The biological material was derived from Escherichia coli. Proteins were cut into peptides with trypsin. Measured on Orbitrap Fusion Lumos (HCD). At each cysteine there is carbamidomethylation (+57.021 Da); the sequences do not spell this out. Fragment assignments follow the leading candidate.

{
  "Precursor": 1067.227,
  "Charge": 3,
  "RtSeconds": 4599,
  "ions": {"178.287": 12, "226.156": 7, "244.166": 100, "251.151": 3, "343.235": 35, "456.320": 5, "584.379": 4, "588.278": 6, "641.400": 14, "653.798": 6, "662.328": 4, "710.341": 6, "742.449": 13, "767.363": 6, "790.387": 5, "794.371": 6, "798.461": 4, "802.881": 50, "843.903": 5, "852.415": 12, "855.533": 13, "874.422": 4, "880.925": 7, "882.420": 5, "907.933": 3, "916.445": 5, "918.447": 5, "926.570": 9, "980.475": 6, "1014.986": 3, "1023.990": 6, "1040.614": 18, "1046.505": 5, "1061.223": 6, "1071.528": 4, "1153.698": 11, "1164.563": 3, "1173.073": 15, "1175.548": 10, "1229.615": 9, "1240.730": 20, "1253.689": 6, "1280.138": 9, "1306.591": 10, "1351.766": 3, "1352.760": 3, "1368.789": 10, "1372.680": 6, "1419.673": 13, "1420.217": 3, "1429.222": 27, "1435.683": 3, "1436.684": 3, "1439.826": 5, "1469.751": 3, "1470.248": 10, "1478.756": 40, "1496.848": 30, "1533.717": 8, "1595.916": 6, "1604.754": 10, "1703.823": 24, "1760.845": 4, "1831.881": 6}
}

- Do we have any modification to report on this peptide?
  None to report.

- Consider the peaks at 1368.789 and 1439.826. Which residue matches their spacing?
  Difference 71.037, in line with alanine (A) (residue mass 71.037).

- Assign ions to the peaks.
  244.166: y2 +PK, 343.235: y3 +V, 456.320: y4 +I, 584.379: y5 +Q, 641.400: y6 +G, 742.449: y7 +T, 855.533: y8 +L, 926.570: y9 +A, 1040.614: y10 +N, 1153.698: y11 +L, 1240.730: y12 +S, 1368.789: y13 +Q, 1439.826: y14 +A, 1496.848: y15 +G, 1595.916: y16 +V, 798.461: y16(2+), 251.151: b2 +HI, 662.328: b7, 790.387: b8 +Q, 918.447: b9 +Q, 1046.505: b10 +Q, 1175.548: b11 +E, 588.278: b11(2+), 1306.591: b12 +M, 653.798: b12(2+), 1419.673: b13 +L, 710.341: b13(2+), 1533.717: b14 +N, 767.363: b14(2+), 1604.754: b15 +A, 802.881: b15(2+), 1703.823: b16 +V, 852.415: b16(2+), 1760.845: b17 +G, 880.925: b17(2+), 1831.881: b18 +A, 916.445: b18(2+), 980.475: b19(2+) +Q, 1023.990: b20(2+) +S, 1173.073: b23(2+) +LNA, 1229.615: b24(2+) +L, 1280.138: b25(2+) +T, 1372.680: b27(2+) +GQ, 1429.222: b28(2+) +I, 1478.756: b29(2+) +V, 226.156: y2-H2O, 1351.766: y13-NH3, 794.371: b15-NH3(2+), 843.903: b16-NH3(2+), 907.933: b18-NH3(2+), 1014.986: b20-H2O(2+), 1071.528: b21-H2O(2+), 1164.563: b23-NH3(2+), 1420.217: b28-H2O(2+), 1469.751: b29-H2O(2+), 1470.248: b29-NH3(2+), 1061.223: parent-H2O(3+), 1352.760: y13-NH3 13C

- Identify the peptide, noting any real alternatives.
  HIGPDAAQQQEMLNAVGAQSLNALTGQIVPK 0.99